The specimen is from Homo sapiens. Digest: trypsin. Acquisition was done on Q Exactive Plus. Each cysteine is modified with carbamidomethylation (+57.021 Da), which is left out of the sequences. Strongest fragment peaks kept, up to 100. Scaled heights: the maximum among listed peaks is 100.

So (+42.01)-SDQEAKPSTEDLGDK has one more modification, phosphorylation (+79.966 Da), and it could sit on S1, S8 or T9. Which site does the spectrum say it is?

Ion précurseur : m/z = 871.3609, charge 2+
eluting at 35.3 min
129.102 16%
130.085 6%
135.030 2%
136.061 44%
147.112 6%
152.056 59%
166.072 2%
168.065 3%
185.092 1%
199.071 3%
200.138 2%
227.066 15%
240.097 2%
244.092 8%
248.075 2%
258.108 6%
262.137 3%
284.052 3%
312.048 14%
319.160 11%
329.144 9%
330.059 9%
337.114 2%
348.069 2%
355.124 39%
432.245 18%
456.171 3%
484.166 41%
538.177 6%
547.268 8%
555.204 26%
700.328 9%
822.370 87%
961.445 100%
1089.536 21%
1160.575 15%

S1 is the modified position, so the peptide reads (+42.01)-S(+79.97)DQEAKPSTEDLGDK. On the basis of y9 at 961.445, y10 at 1089.536 and y11 at 1160.575, the site that fits is S1, not S8. y9 at 961.445, y10 at 1089.536 and y11 at 1160.575 will fit S1 but will not fit T9.

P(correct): 99%
Marked peaks: 147.112 [y1 +K]; 262.137 [y2 +D]; 319.160 [y3 +G]; 432.245 [y4 +L]; 547.268 [y5 +D]; 961.445 [y9]; 1089.536 [y10 +K]; 1160.575 [y11 +A]; 129.102 [y1-H2O]; 130.085 [y1-NH3]; 700.328 [y13-H2O 2+]; 227.066 [b2-H3PO4]; 355.124 [b3-H3PO4]; 484.166 [b4-H3PO4]; 555.204 [b5-H3PO4]; 822.370 [prec-H3PO4 2+]; 185.092 [internal PS]; 200.138 [internal AK]; 240.097 [internal QE-H2O]; 244.092 [internal DQ]; 258.108 [internal QE]; 329.144 [internal QEA]